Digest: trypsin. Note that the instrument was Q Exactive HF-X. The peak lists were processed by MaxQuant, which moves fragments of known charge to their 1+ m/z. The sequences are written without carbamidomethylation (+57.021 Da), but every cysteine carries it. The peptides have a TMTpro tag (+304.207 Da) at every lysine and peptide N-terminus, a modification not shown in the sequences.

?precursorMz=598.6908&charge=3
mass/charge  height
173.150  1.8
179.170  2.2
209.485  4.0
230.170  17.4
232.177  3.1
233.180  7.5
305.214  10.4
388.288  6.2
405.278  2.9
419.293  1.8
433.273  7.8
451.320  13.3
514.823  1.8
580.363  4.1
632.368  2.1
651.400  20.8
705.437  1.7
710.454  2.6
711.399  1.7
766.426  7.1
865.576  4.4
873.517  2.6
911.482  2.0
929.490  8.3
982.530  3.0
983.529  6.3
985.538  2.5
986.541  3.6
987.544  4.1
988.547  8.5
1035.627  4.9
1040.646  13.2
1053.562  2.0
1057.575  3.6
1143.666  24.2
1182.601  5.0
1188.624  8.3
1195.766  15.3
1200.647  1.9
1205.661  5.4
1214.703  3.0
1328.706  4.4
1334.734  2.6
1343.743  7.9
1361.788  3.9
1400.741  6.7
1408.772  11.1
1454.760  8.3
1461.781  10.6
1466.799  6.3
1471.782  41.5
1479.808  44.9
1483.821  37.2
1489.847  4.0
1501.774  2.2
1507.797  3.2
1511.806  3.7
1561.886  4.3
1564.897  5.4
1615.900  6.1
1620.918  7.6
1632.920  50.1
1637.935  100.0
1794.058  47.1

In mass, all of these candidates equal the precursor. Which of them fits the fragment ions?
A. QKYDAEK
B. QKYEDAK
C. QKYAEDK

A, QKYDAEK. Matched b and y ions by option: 12 for A, 8 for B and 8 for C.

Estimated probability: 99%
Assigned peaks:
prec: 1794.058
b_4: 1143.666
y_3: 651.400
y_1: 451.320
cleaved tag: 305.214
y_5: 929.490
b_6: 1343.743
b_1: 433.273
y_4: 766.426
b_2: 865.576
y_2: 580.363
y_6: 1361.788
b_5: 1214.703
a_1: 405.278
y_5-H2O: 911.482
b_3^2: 514.823